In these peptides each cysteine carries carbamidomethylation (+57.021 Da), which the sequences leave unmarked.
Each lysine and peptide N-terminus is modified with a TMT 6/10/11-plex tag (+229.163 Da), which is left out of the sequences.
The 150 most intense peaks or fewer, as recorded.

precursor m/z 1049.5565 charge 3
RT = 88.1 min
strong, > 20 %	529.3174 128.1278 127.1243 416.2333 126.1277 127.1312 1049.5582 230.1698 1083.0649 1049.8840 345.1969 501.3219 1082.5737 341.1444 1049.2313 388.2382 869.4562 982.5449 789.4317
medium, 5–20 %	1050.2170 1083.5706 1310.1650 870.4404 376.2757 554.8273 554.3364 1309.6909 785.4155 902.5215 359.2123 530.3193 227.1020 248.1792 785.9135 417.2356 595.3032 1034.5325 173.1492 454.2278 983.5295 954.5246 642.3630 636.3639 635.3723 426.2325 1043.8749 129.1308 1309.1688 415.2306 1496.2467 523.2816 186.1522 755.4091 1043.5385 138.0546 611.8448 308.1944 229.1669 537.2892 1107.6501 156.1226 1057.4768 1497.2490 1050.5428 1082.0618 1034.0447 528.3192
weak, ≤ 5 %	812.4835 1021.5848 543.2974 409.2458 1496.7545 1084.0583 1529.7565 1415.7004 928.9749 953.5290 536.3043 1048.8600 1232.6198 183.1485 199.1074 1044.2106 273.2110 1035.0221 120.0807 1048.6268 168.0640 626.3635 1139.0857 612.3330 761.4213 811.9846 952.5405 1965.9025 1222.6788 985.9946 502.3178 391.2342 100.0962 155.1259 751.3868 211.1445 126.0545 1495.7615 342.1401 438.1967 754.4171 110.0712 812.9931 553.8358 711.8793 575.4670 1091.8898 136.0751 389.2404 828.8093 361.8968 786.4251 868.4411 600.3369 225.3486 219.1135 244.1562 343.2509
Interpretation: DAIPEN[Deamidated]LPPLTADFAEDKDVCK (prob. 0.50); else DAIPENLPPLTADFAEDKDVCK via the M+1 peak (prob. 0.45)
The extra dalton could be deamidation or an isotope peak.
Precursor neutral mass: 3145.648 Da
Interpreted peaks under the best match: 529.3174 is b3; 128.1278 is tag reporter; 127.1243 is tag reporter; 416.2333 is b2; 126.1277 is tag reporter; 127.1312 is tag reporter; 1049.5582 is precursor 3+; 230.1698 is tag ion; 1049.8840 is precursor 3+ isotope; 345.1969 is b1; 501.3219 is a3; 1082.5737 is y15 2+; 388.2382 is a2; 869.4562 is y11-H2O 2+; 1050.2170 is precursor 3+ 2nd isotope; 870.4404 is b6; 376.2757 is y1; 554.3364 is y5 2+; 1309.6909 is y19 2+; 785.4155 is y9 2+; 530.3193 is b3 isotope; 227.1020 is internal-PE; 785.9135 is y9 2+ isotope; 417.2356 is b2 isotope; 595.3032 is internal-PPLTAD; 983.5295 is b7; 635.3723 is y3; 1043.8749 is precursor-H2O 3+ isotope; 129.1308 is tag reporter; 755.4091 is b5; 1043.5385 is precursor-H2O 3+; 611.8448 is y6 2+; 308.1944 is internal-LPP; 1107.6501 is y5; 1050.5428 is precursor 3+ 3rd isotope; 1034.0447 is y14 2+; 409.2458 is internal-PPLT; 928.9749 is y12 2+; 536.3043 is y2; 183.1485 is internal-IP-CO; 199.1074 is internal-PE-CO; 1044.2106 is precursor-H2O 3+ 2nd isotope; 120.0807 is Imm-F; 626.3635 is b4; 1222.6788 is y6; 211.1445 is internal-IP; 711.8793 is y8 2+; 389.2404 is a2 isotope; 219.1135 is internal-FA

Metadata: This one is from Bos taurus. Sample details: strain: Holstein; material: blood plasma. The protease used was trypsin. Measurements were performed with Q Exactive Plus as the instrument.